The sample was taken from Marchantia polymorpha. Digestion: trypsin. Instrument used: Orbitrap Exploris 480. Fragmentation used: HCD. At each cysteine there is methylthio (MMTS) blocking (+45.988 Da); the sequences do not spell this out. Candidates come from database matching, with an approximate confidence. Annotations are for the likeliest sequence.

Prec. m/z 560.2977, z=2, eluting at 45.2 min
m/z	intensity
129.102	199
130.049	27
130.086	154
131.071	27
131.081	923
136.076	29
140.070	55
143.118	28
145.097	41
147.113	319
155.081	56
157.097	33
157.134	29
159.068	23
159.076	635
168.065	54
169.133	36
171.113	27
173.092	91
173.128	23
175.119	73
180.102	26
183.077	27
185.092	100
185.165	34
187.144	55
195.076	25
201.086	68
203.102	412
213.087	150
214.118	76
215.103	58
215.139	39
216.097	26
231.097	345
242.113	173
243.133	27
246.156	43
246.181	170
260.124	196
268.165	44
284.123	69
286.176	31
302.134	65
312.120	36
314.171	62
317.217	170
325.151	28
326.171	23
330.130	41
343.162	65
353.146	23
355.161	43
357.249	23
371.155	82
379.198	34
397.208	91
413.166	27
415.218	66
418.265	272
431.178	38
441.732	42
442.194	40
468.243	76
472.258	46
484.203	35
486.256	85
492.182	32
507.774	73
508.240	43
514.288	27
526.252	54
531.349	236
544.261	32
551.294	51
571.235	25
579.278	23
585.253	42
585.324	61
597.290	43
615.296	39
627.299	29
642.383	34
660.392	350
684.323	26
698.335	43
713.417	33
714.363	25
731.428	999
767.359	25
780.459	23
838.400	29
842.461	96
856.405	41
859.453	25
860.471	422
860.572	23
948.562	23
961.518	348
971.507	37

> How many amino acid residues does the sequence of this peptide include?
Residue count: 11.

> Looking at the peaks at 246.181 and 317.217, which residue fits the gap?
Peak-to-peak difference 71.036; matches alanine (A), residue mass 71.037.

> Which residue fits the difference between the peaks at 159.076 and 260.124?
Delta = 101.048; match: threonine (T) (residue mass 101.048).

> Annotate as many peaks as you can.
y7 731.428, a2 131.081, b2 159.076, y8 860.471, int. TE-CO 203.102, y6 660.392, y9 961.518, int. TE 231.097, y1 147.113, y4 418.265, y5 531.349, y1-H2O 129.102, b3 260.124, b3-H2O 242.113, y2 246.181, y3 317.217, y1-NH3 130.086, int. TE-H2O 213.087, y8-H2O 842.461, int. AT 173.092, b4-H2O 371.155, y10-H2O++ 507.774, int. ATE-H2O 284.123, int. EA 201.086, int. AELT 415.218, int. ATE 302.134, int. AEL 314.171, int. AT-H2O 155.081, int. LT-CO 187.144, precursor-H2O++ 551.294, y9-H2O++ 472.258, int. LTA-H2O 268.165, b9-H2O 856.405, int. EAE 330.130, int. AT-CO 145.097, b5-H2O 442.194, int. LT 215.139, int. TEAE 431.178, int. EAE-H2O 312.120, y6-H2O 642.383, y7-H2O 713.417, int. LTA 286.176, int. AV-CO 143.118, int. AV 171.113, int. EA-H2O 183.077, int. EL 243.133, b7-H2O 684.323, b6-H2O 571.235

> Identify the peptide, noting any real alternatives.
SATEAELTAVK 0.99